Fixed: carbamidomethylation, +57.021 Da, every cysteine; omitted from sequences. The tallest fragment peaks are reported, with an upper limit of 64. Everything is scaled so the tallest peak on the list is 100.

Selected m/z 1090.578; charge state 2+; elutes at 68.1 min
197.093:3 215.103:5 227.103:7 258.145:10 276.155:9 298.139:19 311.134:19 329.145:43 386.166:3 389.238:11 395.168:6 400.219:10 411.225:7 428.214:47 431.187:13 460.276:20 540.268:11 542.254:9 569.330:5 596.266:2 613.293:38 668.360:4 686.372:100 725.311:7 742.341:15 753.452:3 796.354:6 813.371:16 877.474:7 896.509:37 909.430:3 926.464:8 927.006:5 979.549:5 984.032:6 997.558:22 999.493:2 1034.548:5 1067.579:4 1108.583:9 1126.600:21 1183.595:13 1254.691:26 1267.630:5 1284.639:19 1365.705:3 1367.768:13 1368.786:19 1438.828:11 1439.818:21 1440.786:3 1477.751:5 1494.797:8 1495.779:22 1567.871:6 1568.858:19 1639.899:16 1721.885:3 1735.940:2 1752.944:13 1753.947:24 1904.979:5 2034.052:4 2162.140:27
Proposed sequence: (ac)-ATNVNAEALKETPIPEALEK (high)
Chemical formula: C95H158N24O34
Matched intensity: 78%
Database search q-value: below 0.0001
Source protein: Tryptophan--tRNA ligase, cytoplasmic (SMACR_06611, A0A8S8ZID7)
Precursor neutral mass: 2179.141 Da
Order not shown by the fragments: A1-T2, P13-I14, P15-E16
Peak annotations: b2-H2O 197.09; b2 215.10; internal PE 227.10; y2-H2O 258.15; y2 276.16; internal PEA 298.14; b3-H2O 311.13; b3 329.15; internal NAEA 386.17; y3 389.24; a4 400.22; internal IPEA 411.23; b4 428.21; y4 460.28; internal PEALE 540.27; b5 542.25; b6-NH3 596.27; b6 613.29; y6-H2O 668.36; y6 686.37; b7-NH3 725.31; b7 742.34; b8-NH3 796.35; b8 813.37; y8 896.51; b9-NH3 909.43; b9 926.46; y9-H2O 979.55; y9 997.56; y10-H2O 1108.58; y10 1126.60; b11 1183.60; y11 1254.69; b12-NH3 1267.63; b12 1284.64; y12 1367.77; y13 1438.83; b14-NH3 1477.75; b14 1494.80; y14 1567.87; y16-NH3 1735.94; y16 1752.94; y16 M+1 1753.95; b18 1904.98; b19 2034.05

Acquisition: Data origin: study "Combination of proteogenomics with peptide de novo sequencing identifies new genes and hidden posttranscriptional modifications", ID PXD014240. Source species: Sordaria macrospora. Recorded for this sample: strain: R19027 (wild type); genotype: wild type; genome: PRJNA391581; material: mycelium; time: 7 days; medium: BMM liquid medium; method: trypsin digestion, pH 8. Proteolysis was carried out with trypsin.